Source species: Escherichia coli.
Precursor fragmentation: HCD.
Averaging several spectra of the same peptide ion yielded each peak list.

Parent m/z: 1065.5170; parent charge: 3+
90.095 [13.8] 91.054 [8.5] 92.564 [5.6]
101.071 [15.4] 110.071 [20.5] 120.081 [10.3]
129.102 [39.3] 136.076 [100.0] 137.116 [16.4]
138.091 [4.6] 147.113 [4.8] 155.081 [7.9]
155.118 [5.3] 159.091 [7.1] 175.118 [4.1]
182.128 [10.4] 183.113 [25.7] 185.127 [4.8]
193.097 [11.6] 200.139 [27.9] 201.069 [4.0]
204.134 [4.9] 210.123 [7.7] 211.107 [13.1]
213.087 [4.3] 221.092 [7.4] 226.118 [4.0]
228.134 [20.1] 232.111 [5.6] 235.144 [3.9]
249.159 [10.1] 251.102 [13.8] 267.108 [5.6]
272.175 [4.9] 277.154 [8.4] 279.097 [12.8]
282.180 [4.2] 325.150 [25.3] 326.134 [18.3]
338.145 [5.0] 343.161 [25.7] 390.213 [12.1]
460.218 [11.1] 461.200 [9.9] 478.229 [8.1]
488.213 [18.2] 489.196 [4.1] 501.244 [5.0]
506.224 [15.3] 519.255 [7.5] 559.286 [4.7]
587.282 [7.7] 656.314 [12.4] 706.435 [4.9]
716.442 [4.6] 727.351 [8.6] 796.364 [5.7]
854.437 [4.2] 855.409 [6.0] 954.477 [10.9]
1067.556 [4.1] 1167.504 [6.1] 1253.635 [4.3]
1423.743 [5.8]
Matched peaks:
101.071  a1
110.071  imm. H
129.102  y1-H2O
136.076  imm. Y
147.113  y1
155.081  int(PG)
159.091  imm. W
200.139  a2
201.069  int(PC)
204.134  y2
210.123  b2-H2O
211.107  b2-NH3
213.087  int(PD)
228.134  b2
232.111  int(CK)
251.102  int(DY-CO)
267.108  int(HE)
279.097  int(DY)
325.150  b3-H2O
326.134  b3-NH3
338.145  int(AHE)
343.161  b3
390.213  y3
478.229  a4
488.213  b4-H2O
489.196  b4-NH3
501.244  y4-H2O
506.224  b4
519.255  y4
587.282  b5-H2O
656.314  y5
727.351  y6
855.409  y7
954.477  y8
1067.556  y9
1253.635  y10
1423.743  y12
What it could be:
  QVDYVPGTPCKPDQQN[Deamidated]GIWIVQAHEWGK - near certain, 99%
Elemental formula: C144H212N38O43S; Theoretical neutral mass: 3193.5291 Da; Protein match: Protein UshA (ushA, P07024); Position in protein: 266-293; Taxon: Escherichia coli